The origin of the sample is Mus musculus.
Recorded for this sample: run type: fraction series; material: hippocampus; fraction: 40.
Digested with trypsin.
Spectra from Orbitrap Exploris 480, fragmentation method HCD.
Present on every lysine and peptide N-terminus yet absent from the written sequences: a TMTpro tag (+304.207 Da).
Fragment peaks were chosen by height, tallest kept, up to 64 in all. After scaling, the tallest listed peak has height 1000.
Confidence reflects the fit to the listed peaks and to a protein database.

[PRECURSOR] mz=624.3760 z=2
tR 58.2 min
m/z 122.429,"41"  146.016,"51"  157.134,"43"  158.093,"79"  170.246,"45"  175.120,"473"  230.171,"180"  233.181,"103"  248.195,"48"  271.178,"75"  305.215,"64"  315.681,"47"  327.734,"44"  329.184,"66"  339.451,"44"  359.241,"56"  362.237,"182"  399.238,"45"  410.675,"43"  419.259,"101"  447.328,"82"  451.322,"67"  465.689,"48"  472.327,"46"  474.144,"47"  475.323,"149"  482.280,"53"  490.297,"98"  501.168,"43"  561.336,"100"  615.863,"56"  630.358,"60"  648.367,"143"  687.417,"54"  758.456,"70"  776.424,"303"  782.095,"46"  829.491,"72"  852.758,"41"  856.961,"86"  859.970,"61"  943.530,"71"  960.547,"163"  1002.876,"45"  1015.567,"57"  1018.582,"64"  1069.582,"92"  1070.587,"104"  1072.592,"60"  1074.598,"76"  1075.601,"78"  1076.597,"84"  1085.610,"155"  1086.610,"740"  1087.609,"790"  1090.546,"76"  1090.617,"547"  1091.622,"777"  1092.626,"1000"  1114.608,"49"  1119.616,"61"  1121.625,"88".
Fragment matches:
175.120: y1
359.241: y3
472.327: y4
687.417: y6
758.456: y7
829.491: y8
419.259: b1
490.297: b2
561.336: b3
648.367: b4
776.424: b5
960.547: b7
158.093: y1-NH3
271.178: y2-NH3
630.358: b4-H2O
615.863: precursor-NH3++
329.184: int. SQL
305.215: intact tag
Proposed peptide: NAASQLAIR
Certainty: almost certain, 99%
Theoretical neutral mass: 1246.7318 Da | Precursor mass error: +4.5 ppm | Share of listed intensity explained: 24% | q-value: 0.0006 | From protein: Large ribosomal subunit protein mL45 (Mrpl45, Q9D0Q7) | Species: Mus musculus | Neutral mass: 1246.737 Da